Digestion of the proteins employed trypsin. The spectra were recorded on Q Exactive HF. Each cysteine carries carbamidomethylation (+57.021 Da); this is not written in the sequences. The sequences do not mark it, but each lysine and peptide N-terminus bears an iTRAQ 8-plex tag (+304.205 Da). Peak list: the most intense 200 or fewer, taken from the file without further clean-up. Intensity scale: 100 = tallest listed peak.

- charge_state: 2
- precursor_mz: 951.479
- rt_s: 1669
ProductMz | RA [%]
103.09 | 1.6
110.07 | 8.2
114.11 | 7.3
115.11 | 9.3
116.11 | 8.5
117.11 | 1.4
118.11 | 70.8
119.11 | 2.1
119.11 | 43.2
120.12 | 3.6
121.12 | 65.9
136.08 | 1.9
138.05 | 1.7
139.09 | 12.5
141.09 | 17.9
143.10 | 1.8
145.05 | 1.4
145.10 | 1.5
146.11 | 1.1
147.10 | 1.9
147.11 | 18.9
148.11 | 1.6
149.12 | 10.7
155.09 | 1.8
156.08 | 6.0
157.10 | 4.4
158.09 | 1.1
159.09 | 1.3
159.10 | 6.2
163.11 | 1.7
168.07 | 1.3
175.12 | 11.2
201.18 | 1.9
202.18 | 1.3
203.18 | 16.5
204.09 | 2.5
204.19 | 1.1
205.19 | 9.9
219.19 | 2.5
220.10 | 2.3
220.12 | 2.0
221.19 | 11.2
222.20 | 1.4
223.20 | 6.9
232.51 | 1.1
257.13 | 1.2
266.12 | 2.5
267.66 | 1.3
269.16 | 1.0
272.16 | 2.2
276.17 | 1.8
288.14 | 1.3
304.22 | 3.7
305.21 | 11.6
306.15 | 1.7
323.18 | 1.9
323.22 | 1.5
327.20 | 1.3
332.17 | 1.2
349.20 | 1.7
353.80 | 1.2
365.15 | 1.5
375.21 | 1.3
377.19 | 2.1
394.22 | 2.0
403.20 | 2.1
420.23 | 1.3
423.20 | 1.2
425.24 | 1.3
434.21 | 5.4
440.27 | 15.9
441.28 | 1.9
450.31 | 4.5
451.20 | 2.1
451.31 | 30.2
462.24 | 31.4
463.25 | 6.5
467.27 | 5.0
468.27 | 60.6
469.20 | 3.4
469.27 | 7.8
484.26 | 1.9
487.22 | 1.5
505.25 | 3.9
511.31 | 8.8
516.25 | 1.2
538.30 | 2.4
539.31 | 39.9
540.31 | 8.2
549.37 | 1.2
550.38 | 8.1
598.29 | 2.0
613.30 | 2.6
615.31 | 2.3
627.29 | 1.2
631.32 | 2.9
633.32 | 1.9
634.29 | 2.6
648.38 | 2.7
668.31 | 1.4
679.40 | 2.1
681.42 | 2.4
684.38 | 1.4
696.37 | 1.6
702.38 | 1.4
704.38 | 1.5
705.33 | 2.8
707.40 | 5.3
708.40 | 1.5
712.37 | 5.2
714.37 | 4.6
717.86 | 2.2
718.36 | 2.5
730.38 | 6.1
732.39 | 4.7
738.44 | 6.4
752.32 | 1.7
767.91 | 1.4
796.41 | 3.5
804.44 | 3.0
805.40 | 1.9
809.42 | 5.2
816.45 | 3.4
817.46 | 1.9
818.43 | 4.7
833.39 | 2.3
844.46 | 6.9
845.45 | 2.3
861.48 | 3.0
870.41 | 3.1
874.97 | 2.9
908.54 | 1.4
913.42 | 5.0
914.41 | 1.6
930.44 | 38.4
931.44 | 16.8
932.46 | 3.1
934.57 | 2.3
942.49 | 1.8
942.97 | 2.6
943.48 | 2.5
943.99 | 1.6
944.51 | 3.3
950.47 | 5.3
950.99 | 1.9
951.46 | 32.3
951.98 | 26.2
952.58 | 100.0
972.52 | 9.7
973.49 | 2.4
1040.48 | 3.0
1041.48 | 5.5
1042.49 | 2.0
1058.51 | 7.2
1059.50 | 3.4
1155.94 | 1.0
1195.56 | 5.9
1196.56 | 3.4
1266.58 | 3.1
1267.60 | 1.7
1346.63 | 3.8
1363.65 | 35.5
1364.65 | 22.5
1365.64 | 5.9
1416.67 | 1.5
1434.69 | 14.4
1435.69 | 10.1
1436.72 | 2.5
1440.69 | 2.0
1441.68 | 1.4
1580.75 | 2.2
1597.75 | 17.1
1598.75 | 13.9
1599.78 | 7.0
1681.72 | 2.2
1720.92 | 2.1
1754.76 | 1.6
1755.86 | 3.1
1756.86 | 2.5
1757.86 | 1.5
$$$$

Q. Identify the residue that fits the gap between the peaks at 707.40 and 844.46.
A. The gap amounts to 137.06; the matching residue is histidine (H) at residue mass 137.06.

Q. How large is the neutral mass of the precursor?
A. That works out to 1900.943 Da: (m/z − 1.00728) × 2.

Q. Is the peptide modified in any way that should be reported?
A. The answer is no.

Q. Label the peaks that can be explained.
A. 175.12: y1 | 276.17: y2 | 462.24: y3 | 634.29: y5 | 705.33: y6 | 833.39: y8 | 930.44: y9 | 1058.51: y10 | 1195.56: y11 | 598.29: y11²⁺ | 1266.58: y12 | 1363.65: y13 | 1434.69: y14 | 717.86: y14²⁺ | 468.27: b1 | 539.31: b2 | 707.40: b4 | 844.46: b5 | 972.52: b6 | 1440.69: b12 | 158.09: y1-NH3 | 913.42: y9-NH3 | 1040.48: y10-H2O | 1041.48: y10-NH3 | 1346.63: y13-NH3 | 1416.67: y14-H2O | 805.40: b13-NH3²⁺ | 440.27: a1 | 511.31: a2 | 942.49: prec-H2O²⁺ | 942.97: prec-NH3²⁺ | 266.12: int HQ | 306.15: int PAH | 377.19: int APAH | 434.21: int PAHQ | 469.20: int PGAAGD | 110.07: immonium H | 136.08: immonium Y | 159.09: immonium W | 114.11: reporter | 115.11: reporter | 116.11: reporter | 117.11: reporter | 118.11: reporter | 119.11: reporter | 119.11: reporter | 120.12: reporter | 121.12: reporter | 441.28: a1 M+1 | 463.25: y3 M+1 | 469.27: b1 M+1 | 540.31: b2 M+1 | 708.40: b4 M+1 | 718.36: y14²⁺ M+1 | 845.45: b5 M+1 | 931.44: y9 M+1 | 943.48: prec-NH3²⁺ M+1 | 943.99: prec-NH3²⁺ M+2 | 1059.50: y10 M+1 | 1196.56: y11 M+1 | 1364.65: y13 M+1 | 1365.64: y13 M+2 | 1435.69: y14 M+1 | 1441.68: b12 M+1

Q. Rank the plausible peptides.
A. YAPAHQPGAAGDWTR
Conf.: 99%
Other candidates: none

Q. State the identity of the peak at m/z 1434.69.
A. m/z 1434.69: y14, the last 14 residues (APAHQPGAAGDWTR), charge 1+.